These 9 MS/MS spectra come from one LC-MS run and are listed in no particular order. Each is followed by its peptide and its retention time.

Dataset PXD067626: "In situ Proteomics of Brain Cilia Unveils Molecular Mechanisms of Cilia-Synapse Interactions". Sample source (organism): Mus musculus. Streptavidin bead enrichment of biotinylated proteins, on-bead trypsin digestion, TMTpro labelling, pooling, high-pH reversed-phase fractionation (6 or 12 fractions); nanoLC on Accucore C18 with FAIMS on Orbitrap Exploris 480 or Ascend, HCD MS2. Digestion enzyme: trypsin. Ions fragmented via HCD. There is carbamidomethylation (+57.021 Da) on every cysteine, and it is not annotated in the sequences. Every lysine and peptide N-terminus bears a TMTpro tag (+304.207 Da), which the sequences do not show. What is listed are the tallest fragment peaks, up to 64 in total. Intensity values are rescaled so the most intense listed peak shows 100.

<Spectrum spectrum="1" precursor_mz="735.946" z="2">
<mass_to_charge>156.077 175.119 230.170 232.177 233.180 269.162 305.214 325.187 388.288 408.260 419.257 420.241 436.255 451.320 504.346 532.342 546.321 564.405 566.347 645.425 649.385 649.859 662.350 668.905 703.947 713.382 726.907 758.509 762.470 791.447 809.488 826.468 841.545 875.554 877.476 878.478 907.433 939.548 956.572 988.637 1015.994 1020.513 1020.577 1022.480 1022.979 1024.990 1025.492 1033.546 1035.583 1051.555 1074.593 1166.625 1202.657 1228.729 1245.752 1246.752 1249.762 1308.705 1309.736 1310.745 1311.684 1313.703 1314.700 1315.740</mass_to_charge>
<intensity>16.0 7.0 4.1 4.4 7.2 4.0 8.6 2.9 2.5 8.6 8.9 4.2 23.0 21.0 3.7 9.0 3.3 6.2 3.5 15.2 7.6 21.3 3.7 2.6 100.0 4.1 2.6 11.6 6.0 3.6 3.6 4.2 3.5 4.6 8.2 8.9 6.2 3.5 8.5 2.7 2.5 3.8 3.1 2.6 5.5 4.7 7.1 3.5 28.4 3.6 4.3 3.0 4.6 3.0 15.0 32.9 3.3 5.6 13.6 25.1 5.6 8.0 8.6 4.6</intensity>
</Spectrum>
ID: NLLLM[Oxidation]DK
Confidence: 99%
Runners-up: none close
Fragment matches: tag ion = 305.214, b_1 = 419.257, y_1 = 451.320, a_2 = 504.346, b_2 = 532.342, y_2 = 566.347, b_3 = 645.425, y_3-64 = 649.385, prec-64^2 = 703.947, y_3 = 713.382, b_4 = 758.509, y_4-64 = 762.470, y_4 = 826.468, b_5-64 = 841.545, y_5-64 = 875.554, y_5 = 939.548, b_6-64 = 956.572, y_6-64 = 988.637, b_6 = 1020.577
Retention time: 56.7 min

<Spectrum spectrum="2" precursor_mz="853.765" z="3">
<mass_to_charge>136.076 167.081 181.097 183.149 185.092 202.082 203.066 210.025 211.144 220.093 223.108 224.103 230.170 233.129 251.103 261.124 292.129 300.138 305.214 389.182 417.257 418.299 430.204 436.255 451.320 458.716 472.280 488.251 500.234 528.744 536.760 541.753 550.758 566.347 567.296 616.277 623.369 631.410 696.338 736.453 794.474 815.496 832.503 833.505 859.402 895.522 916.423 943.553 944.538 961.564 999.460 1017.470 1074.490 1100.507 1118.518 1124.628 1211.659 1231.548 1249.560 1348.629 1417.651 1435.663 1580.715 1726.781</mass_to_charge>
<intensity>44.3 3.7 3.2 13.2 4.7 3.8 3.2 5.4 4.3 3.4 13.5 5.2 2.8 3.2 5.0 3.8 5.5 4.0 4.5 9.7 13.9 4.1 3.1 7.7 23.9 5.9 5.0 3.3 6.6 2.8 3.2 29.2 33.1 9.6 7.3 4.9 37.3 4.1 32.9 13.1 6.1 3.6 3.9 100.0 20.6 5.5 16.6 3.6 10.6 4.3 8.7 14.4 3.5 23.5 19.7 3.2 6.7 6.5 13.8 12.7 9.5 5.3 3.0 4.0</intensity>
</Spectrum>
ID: MMEYGTTMVSYQPLGDK
Confidence: 99%
Runners-up: none close
Fragment matches: imm Y = 136.076, int. PL-28 = 183.149, int. PL = 211.144, int. SY-28 = 223.108, int. SY = 251.103, int. YQ = 292.129, tag ion = 305.214, int. YQP = 389.182, y_5^2 = 417.257, b_1 = 436.255, y_1 = 451.320, y_6-18^2 = 472.280, y_2 = 566.347, b_2 = 567.296, y_3 = 623.369, b_3 = 696.338, y_4 = 736.453, y_5-18 = 815.496, y_5 = 833.505, b_4 = 859.402, b_5 = 916.423, y_6-18 = 943.553, y_6-17 = 944.538, y_6 = 961.564, b_6-18 = 999.460, b_6 = 1017.470, b_7-18 = 1100.507, b_7 = 1118.518, y_7 = 1124.628, y_8 = 1211.659, b_8-18 = 1231.548, b_8 = 1249.560, b_9 = 1348.629, b_10-18 = 1417.651, b_10 = 1435.663, b_11-18 = 1580.715, b_12 = 1726.781
Retention time: 73.0 min

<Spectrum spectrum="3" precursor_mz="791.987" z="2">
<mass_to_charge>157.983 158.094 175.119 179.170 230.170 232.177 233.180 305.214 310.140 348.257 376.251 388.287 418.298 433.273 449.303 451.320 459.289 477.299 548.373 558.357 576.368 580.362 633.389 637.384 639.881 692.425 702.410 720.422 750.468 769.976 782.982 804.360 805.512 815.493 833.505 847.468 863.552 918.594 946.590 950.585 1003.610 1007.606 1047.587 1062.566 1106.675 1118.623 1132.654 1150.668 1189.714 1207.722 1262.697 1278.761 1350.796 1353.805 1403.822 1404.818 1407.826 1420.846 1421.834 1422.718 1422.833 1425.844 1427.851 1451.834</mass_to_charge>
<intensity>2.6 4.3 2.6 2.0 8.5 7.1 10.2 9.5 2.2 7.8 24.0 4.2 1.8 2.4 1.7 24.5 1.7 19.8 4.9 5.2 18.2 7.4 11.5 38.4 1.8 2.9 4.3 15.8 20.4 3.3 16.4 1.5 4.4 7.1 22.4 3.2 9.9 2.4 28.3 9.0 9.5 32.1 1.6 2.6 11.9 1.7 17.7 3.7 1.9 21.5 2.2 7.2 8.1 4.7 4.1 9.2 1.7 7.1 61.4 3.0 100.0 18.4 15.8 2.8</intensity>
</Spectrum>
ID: ATVGSLLGEK
Confidence: 99%
Runners-up: none close
Fragment matches: tag ion = 305.214, a_1 = 348.257, b_1 = 376.251, a_2 = 449.303, y_1 = 451.320, b_2-18 = 459.289, b_2 = 477.299, a_3 = 548.373, b_3-18 = 558.357, b_3 = 576.368, y_2 = 580.362, b_4 = 633.389, y_3 = 637.384, a_5 = 692.425, b_5-18 = 702.410, b_5 = 720.422, y_4 = 750.468, prec-18^2 = 782.982, a_6 = 805.512, b_6-18 = 815.493, b_6 = 833.505, y_5 = 863.552, a_7 = 918.594, b_7 = 946.590, y_6 = 950.585, b_8 = 1003.610, y_7 = 1007.606, y_8 = 1106.675, b_9 = 1132.654, y_9-18 = 1189.714, y_9 = 1207.722
Retention time: 62.7 min

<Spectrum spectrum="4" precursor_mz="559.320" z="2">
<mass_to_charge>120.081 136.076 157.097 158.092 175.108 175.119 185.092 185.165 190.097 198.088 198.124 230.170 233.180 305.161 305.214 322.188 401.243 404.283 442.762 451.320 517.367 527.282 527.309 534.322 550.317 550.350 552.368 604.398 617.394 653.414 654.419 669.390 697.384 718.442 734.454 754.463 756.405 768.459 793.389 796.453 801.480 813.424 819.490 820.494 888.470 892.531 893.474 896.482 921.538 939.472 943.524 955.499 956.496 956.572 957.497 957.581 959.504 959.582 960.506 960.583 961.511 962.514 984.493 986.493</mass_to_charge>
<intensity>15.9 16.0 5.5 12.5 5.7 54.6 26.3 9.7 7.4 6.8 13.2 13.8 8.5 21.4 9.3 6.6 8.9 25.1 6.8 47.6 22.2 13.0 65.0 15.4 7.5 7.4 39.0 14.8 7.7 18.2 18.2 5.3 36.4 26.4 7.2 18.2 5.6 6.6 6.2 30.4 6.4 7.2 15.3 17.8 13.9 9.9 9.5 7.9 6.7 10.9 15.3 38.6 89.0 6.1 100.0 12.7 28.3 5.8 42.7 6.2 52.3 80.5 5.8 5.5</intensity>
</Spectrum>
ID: GATYVFR
Confidence: 95%
Runners-up: none close
Fragment matches: imm F = 120.081, imm Y = 136.076, y_1-17 = 158.092, y_1 = 175.119, y_2-17 = 305.161, tag ion = 305.214, y_2 = 322.188, b_3 = 534.322, prec-18^2 = 550.317, a_4 = 669.390, b_4 = 697.384, y_6 = 756.405, a_5 = 768.459, b_5 = 796.453, b_6 = 943.524
Retention time: 37.1 min

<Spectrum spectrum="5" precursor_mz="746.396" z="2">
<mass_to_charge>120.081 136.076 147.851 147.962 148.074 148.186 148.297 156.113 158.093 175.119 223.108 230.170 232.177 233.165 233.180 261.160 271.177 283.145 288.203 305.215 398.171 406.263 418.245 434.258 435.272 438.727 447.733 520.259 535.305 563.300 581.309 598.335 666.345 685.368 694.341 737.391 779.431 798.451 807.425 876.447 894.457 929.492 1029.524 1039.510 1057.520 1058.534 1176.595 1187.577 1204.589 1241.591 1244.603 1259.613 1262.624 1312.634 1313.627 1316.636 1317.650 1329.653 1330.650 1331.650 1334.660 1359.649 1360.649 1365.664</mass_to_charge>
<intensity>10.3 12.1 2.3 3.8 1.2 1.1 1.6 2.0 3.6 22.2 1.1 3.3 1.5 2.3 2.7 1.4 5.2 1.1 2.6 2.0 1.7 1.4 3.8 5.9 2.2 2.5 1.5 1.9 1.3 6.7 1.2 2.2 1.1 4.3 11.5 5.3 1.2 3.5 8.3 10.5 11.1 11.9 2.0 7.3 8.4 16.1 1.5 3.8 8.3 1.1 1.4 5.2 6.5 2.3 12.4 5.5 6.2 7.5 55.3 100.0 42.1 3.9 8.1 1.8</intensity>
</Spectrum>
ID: EEMISYFLR
Confidence: 99%
Runners-up: none close
Fragment matches: imm F = 120.081, imm Y = 136.076, y_1-17 = 158.093, y_1 = 175.119, y_2-17 = 271.177, y_2 = 288.203, tag ion = 305.215, int. SYF = 398.171, a_1 = 406.263, y_3-17 = 418.245, b_1 = 434.258, y_3 = 435.272, a_2 = 535.305, b_2 = 563.300, y_4-17 = 581.309, y_4 = 598.335, a_3 = 666.345, y_5 = 685.368, b_3 = 694.341, prec-18^2 = 737.391, a_4 = 779.431, y_6 = 798.451, b_4 = 807.425, b_5-18 = 876.447, b_5 = 894.457, y_7 = 929.492, a_6 = 1029.524, b_6-18 = 1039.510, b_6 = 1057.520, y_8 = 1058.534, a_7 = 1176.595, b_7 = 1204.589
Retention time: 76.2 min

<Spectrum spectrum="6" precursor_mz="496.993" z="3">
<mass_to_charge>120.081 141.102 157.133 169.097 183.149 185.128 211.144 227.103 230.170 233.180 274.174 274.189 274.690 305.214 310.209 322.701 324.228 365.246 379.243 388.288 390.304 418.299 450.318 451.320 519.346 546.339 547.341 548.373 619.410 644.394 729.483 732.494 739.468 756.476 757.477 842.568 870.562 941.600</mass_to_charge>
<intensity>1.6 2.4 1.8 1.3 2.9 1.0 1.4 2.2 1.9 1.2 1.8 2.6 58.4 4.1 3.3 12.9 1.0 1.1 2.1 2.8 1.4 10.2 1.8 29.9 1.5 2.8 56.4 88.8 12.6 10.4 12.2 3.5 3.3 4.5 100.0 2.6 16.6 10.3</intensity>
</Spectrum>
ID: LEPLLAPK
Confidence: 99%
Runners-up: none close
Fragment matches: int. AP-28 = 141.102, int. LA-28 = 157.133, int. AP = 169.097, int. PL-28 = 183.149, int. LA = 185.128, int. PL = 211.144, int. EP = 227.103, y_2^2 = 274.690, tag ion = 305.214, y_3^2 = 310.209, int. PLL = 324.228, a_1 = 390.304, b_1 = 418.299, y_1 = 451.320, a_2 = 519.346, b_2 = 547.341, y_2 = 548.373, y_3 = 619.410, b_3 = 644.394, a_4 = 729.483, y_4 = 732.494, b_4-18 = 739.468, b_4 = 757.477, a_5 = 842.568, b_5 = 870.562, b_6 = 941.600
Retention time: 69.9 min

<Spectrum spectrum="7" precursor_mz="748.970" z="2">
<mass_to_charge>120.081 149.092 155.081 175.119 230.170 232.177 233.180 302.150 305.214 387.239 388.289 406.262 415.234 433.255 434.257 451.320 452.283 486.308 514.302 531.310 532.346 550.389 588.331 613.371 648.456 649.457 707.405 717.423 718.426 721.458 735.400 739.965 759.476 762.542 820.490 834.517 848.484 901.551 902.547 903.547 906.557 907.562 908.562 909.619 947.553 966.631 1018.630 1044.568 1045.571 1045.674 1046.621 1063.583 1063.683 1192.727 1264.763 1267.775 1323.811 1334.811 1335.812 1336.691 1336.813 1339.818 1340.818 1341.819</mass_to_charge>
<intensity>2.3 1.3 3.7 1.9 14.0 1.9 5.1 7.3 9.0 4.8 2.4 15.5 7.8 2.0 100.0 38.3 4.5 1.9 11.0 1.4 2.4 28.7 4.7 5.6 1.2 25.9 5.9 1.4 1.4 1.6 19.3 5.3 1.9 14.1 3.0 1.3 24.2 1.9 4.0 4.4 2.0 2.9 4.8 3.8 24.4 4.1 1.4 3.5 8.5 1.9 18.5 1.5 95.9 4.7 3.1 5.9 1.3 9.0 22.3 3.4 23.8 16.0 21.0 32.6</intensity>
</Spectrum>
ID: EPGFIVVK
Confidence: 99%
Runners-up: none close
Fragment matches: imm F = 120.081, int. PG = 155.081, int. PGF = 302.150, tag ion = 305.214, a_1 = 406.262, int. PGFI = 415.234, b_1 = 434.257, y_1 = 451.320, int. PGFIV = 514.302, b_2 = 531.310, y_7^2 = 532.346, y_2 = 550.389, b_3 = 588.331, int. PGFIVV = 613.371, y_3 = 649.457, a_4 = 707.405, b_4 = 735.400, prec-18^2 = 739.965, y_4 = 762.542, a_5 = 820.490, b_5 = 848.484, y_5 = 909.619, b_6 = 947.553, y_6 = 966.631, a_7 = 1018.630, b_7 = 1046.621, y_7 = 1063.683
Retention time: 66.5 min

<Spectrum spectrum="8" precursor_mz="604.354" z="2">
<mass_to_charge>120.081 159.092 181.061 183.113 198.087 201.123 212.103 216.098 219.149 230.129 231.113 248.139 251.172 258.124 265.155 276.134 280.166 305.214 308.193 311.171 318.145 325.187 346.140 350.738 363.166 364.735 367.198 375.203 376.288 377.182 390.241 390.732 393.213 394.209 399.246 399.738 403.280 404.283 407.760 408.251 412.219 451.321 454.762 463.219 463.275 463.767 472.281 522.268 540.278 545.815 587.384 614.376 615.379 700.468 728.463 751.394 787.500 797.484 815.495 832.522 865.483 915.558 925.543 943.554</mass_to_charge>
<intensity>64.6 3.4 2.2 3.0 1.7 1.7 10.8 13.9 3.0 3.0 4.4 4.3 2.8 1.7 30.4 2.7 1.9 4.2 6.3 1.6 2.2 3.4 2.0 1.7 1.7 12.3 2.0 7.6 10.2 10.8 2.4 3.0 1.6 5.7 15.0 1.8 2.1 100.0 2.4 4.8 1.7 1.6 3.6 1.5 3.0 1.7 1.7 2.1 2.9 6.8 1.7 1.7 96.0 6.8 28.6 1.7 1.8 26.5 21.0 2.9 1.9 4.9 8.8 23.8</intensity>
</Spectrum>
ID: VPNLSQFV
Confidence: 95%
Runners-up: none close
Fragment matches: imm F = 120.081, int. LS-18 = 183.113, int. SQ-18 = 198.087, int. LS = 201.123, int. PN = 212.103, int. SQ = 216.098, int. QF-28 = 248.139, y_2 = 265.155, int. QF = 276.134, tag ion = 305.214, int. PNL = 325.187, int. SQF = 363.166, y_3-18 = 375.203, a_1 = 376.288, y_3 = 393.213, b_1 = 404.283, int. PNLS = 412.219, y_4-17 = 463.219, int. PNLSQ = 540.278, a_3 = 587.384, b_3 = 615.379, a_4 = 700.468, b_4 = 728.463, a_5 = 787.500, b_5-18 = 797.484, b_5 = 815.495, a_6 = 915.558, b_6-18 = 925.543, b_6 = 943.554
Retention time: 77.3 min

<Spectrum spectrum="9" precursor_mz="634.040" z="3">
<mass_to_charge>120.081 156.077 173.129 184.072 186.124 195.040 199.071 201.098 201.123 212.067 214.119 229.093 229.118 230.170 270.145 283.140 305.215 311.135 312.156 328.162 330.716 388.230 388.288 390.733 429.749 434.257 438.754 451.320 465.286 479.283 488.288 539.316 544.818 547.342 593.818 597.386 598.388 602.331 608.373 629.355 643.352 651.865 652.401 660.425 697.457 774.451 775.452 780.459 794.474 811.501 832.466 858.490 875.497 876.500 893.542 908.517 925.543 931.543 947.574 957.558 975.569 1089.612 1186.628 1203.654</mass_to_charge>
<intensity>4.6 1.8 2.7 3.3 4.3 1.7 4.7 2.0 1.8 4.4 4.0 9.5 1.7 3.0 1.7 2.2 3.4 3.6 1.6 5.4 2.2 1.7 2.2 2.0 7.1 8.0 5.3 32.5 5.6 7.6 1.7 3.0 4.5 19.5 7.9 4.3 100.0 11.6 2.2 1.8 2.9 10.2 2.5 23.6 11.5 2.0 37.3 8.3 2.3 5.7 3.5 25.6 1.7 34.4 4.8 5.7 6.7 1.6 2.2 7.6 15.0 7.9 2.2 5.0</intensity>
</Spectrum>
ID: ELLDTVNNVFK
Confidence: 99%
Runners-up: none close
Fragment matches: imm F = 120.081, int. TV-28 = 173.129, int. VN-28 = 186.124, int. NN-28 = 201.098, int. TV = 201.123, int. VN = 214.119, int. NN = 229.093, int. LD = 229.118, tag ion = 305.215, int. VNN = 328.162, b_1 = 434.257, y_1 = 451.320, b_2 = 547.342, y_2 = 598.388, b_3 = 660.425, y_3 = 697.457, b_4 = 775.452, y_4-17 = 794.474, y_4 = 811.501, b_5-18 = 858.490, b_5 = 876.500, y_5-17 = 908.517, y_5 = 925.543, a_6 = 947.574, b_6-18 = 957.558, b_6 = 975.569, b_7 = 1089.612, b_8-17 = 1186.628, b_8 = 1203.654
Retention time: 76.1 min